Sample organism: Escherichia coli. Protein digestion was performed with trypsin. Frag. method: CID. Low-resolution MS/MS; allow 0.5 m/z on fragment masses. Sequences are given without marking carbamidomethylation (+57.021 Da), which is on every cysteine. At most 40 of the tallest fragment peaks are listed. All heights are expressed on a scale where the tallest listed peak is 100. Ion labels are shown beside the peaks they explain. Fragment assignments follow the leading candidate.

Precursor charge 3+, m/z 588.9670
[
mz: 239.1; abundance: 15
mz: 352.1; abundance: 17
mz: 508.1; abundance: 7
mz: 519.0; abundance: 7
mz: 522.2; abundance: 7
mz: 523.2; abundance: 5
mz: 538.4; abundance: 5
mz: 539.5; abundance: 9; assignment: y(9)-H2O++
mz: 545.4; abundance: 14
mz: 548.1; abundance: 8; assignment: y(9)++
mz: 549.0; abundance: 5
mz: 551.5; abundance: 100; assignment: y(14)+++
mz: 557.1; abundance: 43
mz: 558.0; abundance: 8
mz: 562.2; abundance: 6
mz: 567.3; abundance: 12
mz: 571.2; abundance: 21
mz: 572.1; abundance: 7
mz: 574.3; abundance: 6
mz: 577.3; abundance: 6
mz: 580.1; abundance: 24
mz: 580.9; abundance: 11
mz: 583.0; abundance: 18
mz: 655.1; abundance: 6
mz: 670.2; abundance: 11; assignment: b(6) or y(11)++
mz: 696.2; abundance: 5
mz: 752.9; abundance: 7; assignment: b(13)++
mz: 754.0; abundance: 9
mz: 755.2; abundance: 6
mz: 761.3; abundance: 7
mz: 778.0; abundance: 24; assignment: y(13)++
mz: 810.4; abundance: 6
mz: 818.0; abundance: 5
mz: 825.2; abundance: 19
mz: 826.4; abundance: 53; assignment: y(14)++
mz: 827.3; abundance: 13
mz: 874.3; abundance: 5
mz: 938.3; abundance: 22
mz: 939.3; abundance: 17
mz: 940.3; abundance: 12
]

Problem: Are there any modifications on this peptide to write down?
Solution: Modifications to report: none.

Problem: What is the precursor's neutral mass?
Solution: Neutral mass: 1763.879 Da; formula: (m/z − 1.00728) × 3.

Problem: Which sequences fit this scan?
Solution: IPSKDEEHNNQVLNK
Reliability: secure